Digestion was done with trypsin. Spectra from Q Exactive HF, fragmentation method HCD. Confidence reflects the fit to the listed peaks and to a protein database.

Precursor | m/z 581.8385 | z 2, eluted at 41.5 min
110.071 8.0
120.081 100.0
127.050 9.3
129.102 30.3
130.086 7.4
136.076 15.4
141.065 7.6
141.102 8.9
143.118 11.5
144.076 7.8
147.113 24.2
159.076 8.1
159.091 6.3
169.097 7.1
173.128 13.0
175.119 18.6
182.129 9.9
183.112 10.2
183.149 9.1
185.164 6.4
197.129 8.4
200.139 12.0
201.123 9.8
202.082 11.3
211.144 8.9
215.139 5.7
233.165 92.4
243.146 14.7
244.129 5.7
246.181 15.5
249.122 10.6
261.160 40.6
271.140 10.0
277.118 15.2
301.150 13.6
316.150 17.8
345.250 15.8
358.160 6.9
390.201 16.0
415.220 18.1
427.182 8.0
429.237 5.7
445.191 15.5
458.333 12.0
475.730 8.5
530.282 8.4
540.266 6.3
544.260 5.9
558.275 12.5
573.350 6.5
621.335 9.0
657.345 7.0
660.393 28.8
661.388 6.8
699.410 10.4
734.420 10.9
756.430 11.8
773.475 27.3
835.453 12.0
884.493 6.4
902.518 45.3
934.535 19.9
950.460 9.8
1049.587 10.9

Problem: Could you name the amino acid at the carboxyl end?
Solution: It is lysine (K).

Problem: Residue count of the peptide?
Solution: Length: 10 residues.

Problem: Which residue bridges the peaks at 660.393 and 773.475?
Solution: It works out to 113.082, which fits leucine or isoleucine (L/I) (residue mass 113.084).

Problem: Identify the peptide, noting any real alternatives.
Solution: LFEISDIVVK (confident, 99%)

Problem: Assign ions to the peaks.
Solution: {"immonium F": 120.081, "a2": 233.165, "y8": 902.518, "b2": 261.160, "y1-H2O": 129.102, "y6": 660.393, "y7": 773.475, "y1": 147.113, "int. SDIV": 415.220, "int. ISD": 316.150, "b3": 390.201, "y3": 345.250, "int. EISD": 445.191, "y2": 246.181, "int. FE": 277.118, "b2-H2O": 243.146, "int. IS-CO": 173.128, "y4": 458.333, "y9": 1049.587, "int. FE-CO": 249.122, "int. IS-H2O": 183.112, "int. IS": 201.123, "y1-NH3": 130.086, "int. ISDI": 429.237}

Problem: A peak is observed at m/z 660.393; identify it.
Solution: Peak at m/z 660.393, assigned y6: the last 6 residues (SDIVVK), charge 1+.